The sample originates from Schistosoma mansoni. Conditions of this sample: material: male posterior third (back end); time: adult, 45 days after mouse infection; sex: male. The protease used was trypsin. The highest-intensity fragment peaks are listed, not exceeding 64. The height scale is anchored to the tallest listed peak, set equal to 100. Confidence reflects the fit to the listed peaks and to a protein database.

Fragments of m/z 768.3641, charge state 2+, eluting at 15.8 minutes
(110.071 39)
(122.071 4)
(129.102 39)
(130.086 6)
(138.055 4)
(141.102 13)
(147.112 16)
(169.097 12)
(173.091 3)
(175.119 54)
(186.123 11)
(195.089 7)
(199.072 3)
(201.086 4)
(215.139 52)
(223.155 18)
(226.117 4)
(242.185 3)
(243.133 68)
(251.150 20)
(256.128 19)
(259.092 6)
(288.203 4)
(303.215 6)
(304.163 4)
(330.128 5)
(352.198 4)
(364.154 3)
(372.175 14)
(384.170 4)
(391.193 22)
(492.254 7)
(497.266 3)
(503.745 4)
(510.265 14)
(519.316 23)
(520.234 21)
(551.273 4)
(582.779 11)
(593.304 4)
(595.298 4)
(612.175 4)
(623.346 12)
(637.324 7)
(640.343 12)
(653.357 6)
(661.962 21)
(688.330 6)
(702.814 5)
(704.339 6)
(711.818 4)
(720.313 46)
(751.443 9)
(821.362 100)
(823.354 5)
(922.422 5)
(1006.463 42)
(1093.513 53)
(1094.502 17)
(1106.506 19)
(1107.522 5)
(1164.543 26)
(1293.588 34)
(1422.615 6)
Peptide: LEEASK[Carbamidomethyl]TAEESER (prob. 90%)
Elemental formula: C61H102N18O28
Calculated monoisotopic mass: 1534.7111 Da
Error: +1.7 ppm
Explained intensity: 58%
Observed mass: 1534.714 Da
Stretches of unproven order: A8-E9
Annotated peaks:
  821.362 y7
  243.133 b2
  175.119 y1
  1093.513 y9
  215.139 a2
  720.313 y6
  1006.463 y8
  1293.588 y11
  1164.543 y10
  391.193 y3
  520.234 y4
  372.175 b3
  582.779 y10 2+
  259.092 int(EE)
  1422.615 y12
  702.814 y12-H2O 2+
  330.128 int(EEA)
  503.745 y8 2+
  201.086 int(EA)
  711.818 y12 2+
  304.163 y2
  173.091 int(TA)